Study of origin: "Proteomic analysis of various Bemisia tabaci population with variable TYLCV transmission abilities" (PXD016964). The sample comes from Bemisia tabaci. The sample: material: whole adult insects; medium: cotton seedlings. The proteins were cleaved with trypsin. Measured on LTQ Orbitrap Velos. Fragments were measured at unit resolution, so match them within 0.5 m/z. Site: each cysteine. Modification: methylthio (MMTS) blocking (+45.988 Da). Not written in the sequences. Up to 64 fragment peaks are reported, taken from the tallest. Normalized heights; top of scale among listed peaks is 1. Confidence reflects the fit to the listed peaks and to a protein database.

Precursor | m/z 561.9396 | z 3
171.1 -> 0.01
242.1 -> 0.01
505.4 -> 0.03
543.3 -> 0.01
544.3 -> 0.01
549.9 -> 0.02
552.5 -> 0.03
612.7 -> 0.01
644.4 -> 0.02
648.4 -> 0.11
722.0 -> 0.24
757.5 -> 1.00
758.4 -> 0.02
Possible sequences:
1. GIAFANCIDEETVKK, good
PTMs: only the fixed ones
Monoisotopic mass: 1682.8008 Da
Intensity explained: 92%
Bond coverage: 3 of 14
Measured neutral mass: 1682.797 Da
Order not shown by the fragments: G1-I2, A5-K15
Identified fragments: 648.4 (y11^2) | 722.0 (y12^2) | 757.5 (y13^2) | 505.4 (y13^3) | 171.1 (b2) | 242.1 (b3)